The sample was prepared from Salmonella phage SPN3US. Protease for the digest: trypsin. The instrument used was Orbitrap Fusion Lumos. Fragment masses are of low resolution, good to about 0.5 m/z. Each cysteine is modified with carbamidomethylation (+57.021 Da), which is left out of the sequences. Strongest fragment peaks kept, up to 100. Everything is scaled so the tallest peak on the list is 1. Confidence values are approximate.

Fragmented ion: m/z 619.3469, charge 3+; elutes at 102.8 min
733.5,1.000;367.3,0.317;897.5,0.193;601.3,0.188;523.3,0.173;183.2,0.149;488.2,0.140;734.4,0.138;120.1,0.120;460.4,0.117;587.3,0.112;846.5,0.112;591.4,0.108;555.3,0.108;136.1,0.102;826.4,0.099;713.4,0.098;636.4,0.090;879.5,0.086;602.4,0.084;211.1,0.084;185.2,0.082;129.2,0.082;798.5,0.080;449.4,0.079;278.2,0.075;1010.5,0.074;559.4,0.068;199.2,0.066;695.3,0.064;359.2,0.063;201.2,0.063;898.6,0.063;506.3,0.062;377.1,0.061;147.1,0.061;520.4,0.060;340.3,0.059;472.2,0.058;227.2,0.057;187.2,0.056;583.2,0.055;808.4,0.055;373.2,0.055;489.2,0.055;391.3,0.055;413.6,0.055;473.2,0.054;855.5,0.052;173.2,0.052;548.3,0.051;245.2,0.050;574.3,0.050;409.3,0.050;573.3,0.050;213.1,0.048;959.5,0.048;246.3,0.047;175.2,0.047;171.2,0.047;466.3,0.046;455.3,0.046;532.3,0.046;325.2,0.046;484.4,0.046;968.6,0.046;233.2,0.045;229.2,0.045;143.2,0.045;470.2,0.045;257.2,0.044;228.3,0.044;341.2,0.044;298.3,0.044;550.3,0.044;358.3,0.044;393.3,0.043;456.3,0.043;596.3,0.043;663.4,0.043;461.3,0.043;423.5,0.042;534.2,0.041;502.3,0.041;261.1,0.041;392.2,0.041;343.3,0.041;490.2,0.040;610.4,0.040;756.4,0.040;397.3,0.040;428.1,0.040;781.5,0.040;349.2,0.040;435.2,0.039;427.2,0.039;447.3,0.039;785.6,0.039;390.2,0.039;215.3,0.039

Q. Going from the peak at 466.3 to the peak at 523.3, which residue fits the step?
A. With a residue mass of 57.0, glycine (G) matches the gap of 57.0.

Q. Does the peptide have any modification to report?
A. None to report.

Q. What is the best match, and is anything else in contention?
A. YGTEYVIALIPLGGYVK
Confidence: 99%
Next best: none in contention

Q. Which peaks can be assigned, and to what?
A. [(147.1, "y1"), (409.3, "y3"), (466.3, "y4"), (523.3, "y5"), (636.4, "y6"), (733.5, "y7"), (367.3, "y7++"), (959.5, "y9"), (713.4, "b6"), (826.4, "b7"), (897.5, "b8"), (1010.5, "b9"), (129.2, "y1-H2O"), (596.3, "b5-H2O"), (695.3, "b6-H2O"), (808.4, "b7-H2O"), (879.5, "b8-H2O"), (798.5, "a7"), (846.5, "y8 or b16-H2O++"), (136.1, "imm Y"), (734.4, "y7 13C"), (898.6, "b8 13C")]